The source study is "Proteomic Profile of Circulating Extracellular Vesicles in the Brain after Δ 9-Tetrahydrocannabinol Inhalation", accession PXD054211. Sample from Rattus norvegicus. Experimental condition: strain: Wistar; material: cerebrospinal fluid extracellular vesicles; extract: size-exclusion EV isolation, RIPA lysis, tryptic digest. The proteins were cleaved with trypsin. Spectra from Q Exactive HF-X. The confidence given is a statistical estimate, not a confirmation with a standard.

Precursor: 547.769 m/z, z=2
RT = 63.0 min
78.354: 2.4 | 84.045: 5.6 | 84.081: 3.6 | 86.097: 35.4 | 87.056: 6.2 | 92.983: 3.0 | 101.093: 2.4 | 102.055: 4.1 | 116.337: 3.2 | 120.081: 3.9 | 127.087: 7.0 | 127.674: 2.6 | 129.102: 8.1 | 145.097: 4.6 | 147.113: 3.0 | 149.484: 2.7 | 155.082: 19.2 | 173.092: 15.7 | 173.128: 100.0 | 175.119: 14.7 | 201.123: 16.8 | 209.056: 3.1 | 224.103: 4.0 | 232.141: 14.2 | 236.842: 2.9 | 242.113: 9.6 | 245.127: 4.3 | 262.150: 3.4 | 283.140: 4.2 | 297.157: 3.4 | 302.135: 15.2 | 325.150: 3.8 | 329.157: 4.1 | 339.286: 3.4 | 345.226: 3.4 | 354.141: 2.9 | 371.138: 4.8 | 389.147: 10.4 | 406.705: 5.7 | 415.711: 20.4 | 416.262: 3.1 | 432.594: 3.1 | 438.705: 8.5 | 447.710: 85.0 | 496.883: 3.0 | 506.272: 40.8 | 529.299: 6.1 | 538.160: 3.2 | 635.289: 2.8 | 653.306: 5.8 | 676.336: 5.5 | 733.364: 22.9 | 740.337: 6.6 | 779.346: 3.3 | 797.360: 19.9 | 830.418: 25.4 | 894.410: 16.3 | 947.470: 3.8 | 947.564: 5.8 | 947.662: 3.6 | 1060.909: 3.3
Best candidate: SLPGSM[Oxidation]PFSR (prob. 0.99)
Molecular formula: C47H75N13O15S
Monoisotopic mass: 1093.5226 Da
Share of listed intensity explained: 73%
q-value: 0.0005
Protein match: Galectin-5 (Lgals5, P47967)
Position in protein: 83-92
Measured neutral mass: 1093.523 Da
Marked peaks:
  175.119 y1
  262.150 y2
  506.272 y4
  653.306 y5
  740.337 y6
  797.360 y7
  894.410 y8
  447.710 y8 2+
  201.123 b2
  245.127 y2-NH3
  676.336 y6-CH4SO
  733.364 y7-CH4SO
  779.346 y7-H2O
  830.418 y8-CH4SO
  415.711 y8-CH4SO 2+
  438.705 y8-H2O 2+
  173.128 a2
  127.087 int. PG-CO
  155.082 int. PG
  224.103 int. PGS-H2O
  242.113 int. PGS
  389.147 int. PGSM[Oxidation]
  86.097 L/I immonium
  120.081 F immonium